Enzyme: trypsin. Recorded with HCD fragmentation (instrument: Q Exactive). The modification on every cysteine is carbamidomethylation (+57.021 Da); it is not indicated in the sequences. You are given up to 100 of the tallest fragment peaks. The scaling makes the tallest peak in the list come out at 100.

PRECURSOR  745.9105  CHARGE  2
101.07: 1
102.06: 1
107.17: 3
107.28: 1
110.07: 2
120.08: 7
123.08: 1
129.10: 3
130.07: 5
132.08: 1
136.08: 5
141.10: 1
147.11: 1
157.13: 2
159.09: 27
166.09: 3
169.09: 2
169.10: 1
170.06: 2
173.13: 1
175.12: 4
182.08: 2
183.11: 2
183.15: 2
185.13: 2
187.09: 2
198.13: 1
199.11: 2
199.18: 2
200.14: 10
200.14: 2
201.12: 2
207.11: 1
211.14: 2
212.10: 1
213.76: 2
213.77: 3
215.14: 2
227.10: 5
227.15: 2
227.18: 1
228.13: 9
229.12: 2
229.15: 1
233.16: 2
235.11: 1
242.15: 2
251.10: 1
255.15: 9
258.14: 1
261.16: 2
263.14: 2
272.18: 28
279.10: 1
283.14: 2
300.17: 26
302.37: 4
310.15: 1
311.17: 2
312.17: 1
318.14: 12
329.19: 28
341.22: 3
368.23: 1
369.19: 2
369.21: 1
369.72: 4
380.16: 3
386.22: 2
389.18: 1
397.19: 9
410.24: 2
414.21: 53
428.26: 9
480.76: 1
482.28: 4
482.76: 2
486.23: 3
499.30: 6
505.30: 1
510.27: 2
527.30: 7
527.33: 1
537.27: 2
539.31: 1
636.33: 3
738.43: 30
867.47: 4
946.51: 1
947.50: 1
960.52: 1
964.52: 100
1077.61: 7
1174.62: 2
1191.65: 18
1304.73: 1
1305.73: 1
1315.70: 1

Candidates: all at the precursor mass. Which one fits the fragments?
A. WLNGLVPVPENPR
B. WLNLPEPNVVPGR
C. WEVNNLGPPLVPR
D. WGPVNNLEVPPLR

Selected: B, WLNLPEPNVVPGR.

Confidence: very high, 98%
Ion assignments: y9 = 964.52, b3 = 414.21, y7 = 738.43, a2 = 272.18, y3 = 329.19, imm(W) = 159.09, b2 = 300.17, y11 = 1191.65, LN-CO internal = 200.14, LN internal = 228.13, b3-NH3 = 397.19, y4 = 428.26, y10 = 1077.61, b4 = 527.30, a4 = 499.30, PE internal = 227.10, y7++ = 369.72, y8 = 867.47, y1 = 175.12, PEPNVV internal = 636.33, LNL internal = 341.22, y9++ = 482.76, PEPNV internal = 537.27, PNVV internal = 410.24, b4-NH3 = 510.27, y11-NH3 = 1174.62, LP internal = 211.14, a3 = 386.22, PNV internal = 311.17, LP-CO internal = 183.15, PE-CO internal = 199.11, y12 13C = 1305.73, y9-H2O = 946.51, y5 = 527.33, y3-NH3 = 312.17, imm(E) = 102.06, y12 = 1304.73, y10++ = 539.31, y9-NH3 = 947.50, PN internal = 212.10